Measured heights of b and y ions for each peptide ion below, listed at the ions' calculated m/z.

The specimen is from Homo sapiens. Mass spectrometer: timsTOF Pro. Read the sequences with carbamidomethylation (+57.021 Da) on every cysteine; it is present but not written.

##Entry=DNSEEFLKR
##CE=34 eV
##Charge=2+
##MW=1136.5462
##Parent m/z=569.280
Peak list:
  peak 908.484 / 100 [y7]
  peak 230.077 / 38 [b2]
  peak 821.452 / 36 [y6]
  peak 692.409 / 33 [y5]
  peak 303.214 / 30 [y2]
  peak 563.366 / 21 [y4]
  peak 317.109 / 21 [b3]
$$$$

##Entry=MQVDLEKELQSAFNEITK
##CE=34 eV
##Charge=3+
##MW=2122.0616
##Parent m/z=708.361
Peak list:
  peak 587.286 / 100 [b5]
  peak 1037.526 / 84 [y9]
  peak 716.328 / 72 [b6]
  peak 825.441 / 70 [y14^2+]
  peak 932.489 / 69 [y16^2+]
  peak 751.398 / 63 [y6]
  peak 704.378 / 48 [y12^2+]
  peak 882.954 / 28 [y15^2+]
  peak 909.468 / 28 [y8]
  peak 988.985 / 12 [b17^2+]
  peak 604.330 / 10 [y5]
$$$$

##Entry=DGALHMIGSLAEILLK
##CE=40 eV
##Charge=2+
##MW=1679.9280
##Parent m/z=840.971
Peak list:
  peak 795.382 / 100 [b8]
  peak 1534.830 / 69 [b15]
  peak 625.276 / 63 [b6]
  peak 882.414 / 60 [b9]
  peak 494.236 / 59 [b5]
  peak 943.582 / 56 [y9]
  peak 1056.666 / 56 [y10]
  peak 1187.707 / 49 [y11]
  peak 738.360 / 41 [b7]
  peak 1066.535 / 37 [b11]
  peak 1308.662 / 31 [b13]
  peak 357.177 / 23 [b4]
  peak 1195.578 / 22 [b12]
$$$$

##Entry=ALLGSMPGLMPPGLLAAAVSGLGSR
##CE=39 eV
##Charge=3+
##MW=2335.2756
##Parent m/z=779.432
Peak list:
  peak 817.453 / 100 [y9]
  peak 576.310 / 65 [y6]
  peak 675.378 / 59 [y7]
  peak 683.396 / 50 [y15^2+]
  peak 840.465 / 48 [b9]
  peak 319.172 / 44 [y3]
  peak 882.495 / 43 [y19^2+]
  peak 746.416 / 42 [y8]
  peak 727.381 / 40 [b8]
  peak 971.505 / 40 [b10]
  peak 573.307 / 38 [b6]
  peak 670.359 / 36 [b7]
  peak 888.490 / 36 [y10]
  peak 489.278 / 33 [y5]
  peak 1165.611 / 25 [b12]
  peak 1001.574 / 17 [y11]
  peak 1335.716 / 5 [b14]
$$$$

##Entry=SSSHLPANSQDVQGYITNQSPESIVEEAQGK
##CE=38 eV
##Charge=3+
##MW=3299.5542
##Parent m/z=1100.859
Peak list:
  peak 758.368 / 100 [y14^2+]
  peak 1089.542 / 81 [y10]
  peak 1106.517 / 73 [b21^2+]
  peak 1057.990 / 55 [b20^2+]
  peak 960.500 / 52 [y9]
  peak 760.384 / 39 [y7]
  peak 661.315 / 33 [y6]
  peak 1351.624 / 33 [b13]
  peak 1186.595 / 24 [y11]
  peak 1273.627 / 21 [y12]
  peak 532.273 / 17 [y5]
  peak 403.230 / 6 [y4]
  peak 609.299 / 6 [b6]
$$$$

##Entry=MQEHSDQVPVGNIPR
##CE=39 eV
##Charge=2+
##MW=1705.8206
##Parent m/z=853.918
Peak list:
  peak 385.256 / 100 [y3]
  peak 728.267 / 99 [b6]
  peak 752.441 / 87 [y7]
  peak 1052.447 / 62 [b9]
  peak 1181.627 / 53 [y11]
  peak 613.240 / 49 [b5]
  peak 856.325 / 43 [b7]
  peak 955.394 / 19 [b8]
$$$$

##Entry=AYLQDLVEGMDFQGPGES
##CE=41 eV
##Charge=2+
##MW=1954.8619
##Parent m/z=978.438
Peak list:
  peak 235.108 / 100 [b2]
  peak 1024.404 / 92 [y10]
  peak 704.361 / 74 [b6]
  peak 348.192 / 72 [b3]
  peak 574.247 / 68 [y6]
  peak 1120.534 / 66 [b10]
  peak 389.167 / 64 [y4]
  peak 591.277 / 58 [b5]
  peak 446.188 / 51 [y5]
  peak 932.472 / 48 [b8]
  peak 803.430 / 46 [b7]
  peak 989.494 / 46 [b9]
  peak 1153.447 / 45 [y11]
  peak 1235.561 / 45 [b11]
  peak 476.250 / 43 [b4]
  peak 836.342 / 30 [y8]
  peak 1382.630 / 21 [b12]
  peak 721.315 / 8 [y7]
$$$$

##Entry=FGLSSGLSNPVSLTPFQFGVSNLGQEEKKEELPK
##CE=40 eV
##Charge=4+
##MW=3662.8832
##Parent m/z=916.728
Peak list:
  peak 1104.071 / 100 [y19^2+]
  peak 1152.597 / 97 [y20^2+]
  peak 486.292 / 89 [y4]
  peak 966.507 / 88 [y17^2+]
  peak 864.462 / 85 [y15^2+]
  peak 814.928 / 77 [y14^2+]
  peak 662.351 / 72 [b7]
  peak 1059.547 / 69 [b11]
  peak 892.973 / 68 [y16^2+]
  peak 405.213 / 60 [b4]
  peak 1203.121 / 58 [y21^2+]
  peak 960.479 / 55 [b10]
  peak 244.166 / 54 [y2]
  peak 1314.690 / 54 [y11]
  peak 714.391 / 50 [y12^2+]
  peak 1259.663 / 45 [b13]
  peak 863.426 / 41 [b9]
  peak 871.525 / 38 [y7]
  peak 357.250 / 9 [y3]
  peak 1129.610 / 9 [y9]
$$$$

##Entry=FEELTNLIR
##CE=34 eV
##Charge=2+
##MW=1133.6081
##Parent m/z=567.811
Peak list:
  peak 515.330 / 100 [y4]
  peak 616.378 / 86 [y5]
  peak 277.118 / 84 [b2]
  peak 406.161 / 77 [b3]
  peak 858.504 / 76 [y7]
  peak 729.462 / 64 [y6]
  peak 288.203 / 54 [y2]
  peak 987.547 / 37 [y8]
$$$$

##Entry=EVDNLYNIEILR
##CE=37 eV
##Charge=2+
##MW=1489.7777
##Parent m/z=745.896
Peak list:
  peak 920.520 / 100 [y7]
  peak 571.272 / 99 [b5]
  peak 458.188 / 94 [b4]
  peak 961.463 / 85 [b8]
  peak 757.457 / 60 [y6]
  peak 1033.604 / 48 [y8]
  peak 643.414 / 47 [y5]
  peak 530.330 / 45 [y4]
  peak 401.287 / 43 [y3]
  peak 1262.674 / 33 [y10]
  peak 1147.647 / 20 [y9]
$$$$

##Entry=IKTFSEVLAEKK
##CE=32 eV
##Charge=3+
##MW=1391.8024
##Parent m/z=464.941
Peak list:
  peak 475.287 / 100 [y4]
  peak 275.208 / 91 [y2]
  peak 289.171 / 91 [b5^2+]
  peak 404.250 / 79 [y3]
  peak 238.147 / 65 [y4^2+]
  peak 706.377 / 51 [b6]
  peak 343.234 / 44 [b3]
  peak 687.440 / 40 [y6]
  peak 490.302 / 40 [b4]
  peak 903.515 / 28 [y8]
  peak 1050.583 / 18 [y9]
  peak 588.372 / 7 [y5]
$$$$

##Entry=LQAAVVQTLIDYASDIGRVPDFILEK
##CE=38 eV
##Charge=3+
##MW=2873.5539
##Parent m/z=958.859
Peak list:
  peak 313.187 / 100 [b3]
  peak 1083.078 / 90 [y19^2+]
  peak 1246.176 / 81 [y22^2+]
  peak 1281.694 / 80 [y23^2+]
  peak 1317.213 / 78 [y24^2+]
  peak 960.540 / 76 [y8]
  peak 483.293 / 75 [b5]
  peak 242.150 / 64 [b2]
  peak 1147.107 / 60 [y20^2+]
  peak 582.361 / 43 [b6]
  peak 1032.554 / 37 [y18^2+]
  peak 384.224 / 34 [b4]
  peak 710.420 / 29 [b7]
  peak 1196.642 / 26 [y21^2+]
$$$$

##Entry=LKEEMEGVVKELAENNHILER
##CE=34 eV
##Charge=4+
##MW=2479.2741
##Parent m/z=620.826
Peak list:
  peak 530.330 / 100 [y4]
  peak 604.823 / 96 [y10^2+]
  peak 669.344 / 94 [y11^2+]
  peak 304.162 / 62 [y2]
  peak 417.246 / 62 [y3]
  peak 1095.554 / 56 [y9]
  peak 895.474 / 56 [y7]
  peak 1015.513 / 54 [b9]
  peak 860.971 / 53 [y15^2+]
  peak 733.392 / 52 [y12^2+]
  peak 500.271 / 52 [b4]
  peak 548.281 / 49 [y9^2+]
  peak 1055.533 / 49 [y18^2+]
  peak 781.432 / 46 [y6]
  peak 817.376 / 44 [b7]
  peak 925.492 / 37 [y16^2+]
  peak 991.012 / 36 [y17^2+]
  peak 667.389 / 35 [y5]
  peak 916.444 / 35 [b8]
  peak 1024.517 / 32 [y8]
  peak 1337.681 / 32 [y11]
  peak 850.432 / 22 [b15^2+]
  peak 793.411 / 7 [b14^2+]
  peak 1032.525 / 7 [b18^2+]
$$$$